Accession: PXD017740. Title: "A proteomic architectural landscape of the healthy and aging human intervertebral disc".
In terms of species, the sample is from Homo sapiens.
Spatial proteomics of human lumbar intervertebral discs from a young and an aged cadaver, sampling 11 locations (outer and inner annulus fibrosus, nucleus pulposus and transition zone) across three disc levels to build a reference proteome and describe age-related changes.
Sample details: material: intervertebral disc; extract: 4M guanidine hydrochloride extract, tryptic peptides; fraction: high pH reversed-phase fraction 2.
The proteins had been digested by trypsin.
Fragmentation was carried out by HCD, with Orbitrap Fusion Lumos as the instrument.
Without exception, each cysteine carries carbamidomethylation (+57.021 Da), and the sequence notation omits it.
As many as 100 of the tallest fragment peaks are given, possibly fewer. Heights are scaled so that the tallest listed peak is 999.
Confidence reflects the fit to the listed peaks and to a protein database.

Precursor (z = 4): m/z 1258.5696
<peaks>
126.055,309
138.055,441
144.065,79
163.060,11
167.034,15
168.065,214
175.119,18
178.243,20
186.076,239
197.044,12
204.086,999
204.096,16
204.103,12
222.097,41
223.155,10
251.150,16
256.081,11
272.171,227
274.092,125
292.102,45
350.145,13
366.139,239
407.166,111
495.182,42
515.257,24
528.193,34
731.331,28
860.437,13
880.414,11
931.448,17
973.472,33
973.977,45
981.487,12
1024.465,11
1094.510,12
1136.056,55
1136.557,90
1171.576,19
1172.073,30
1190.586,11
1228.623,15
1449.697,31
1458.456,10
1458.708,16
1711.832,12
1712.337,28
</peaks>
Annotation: nothing assigned
Best match: unknown
Measured neutral mass: 5030.249 Da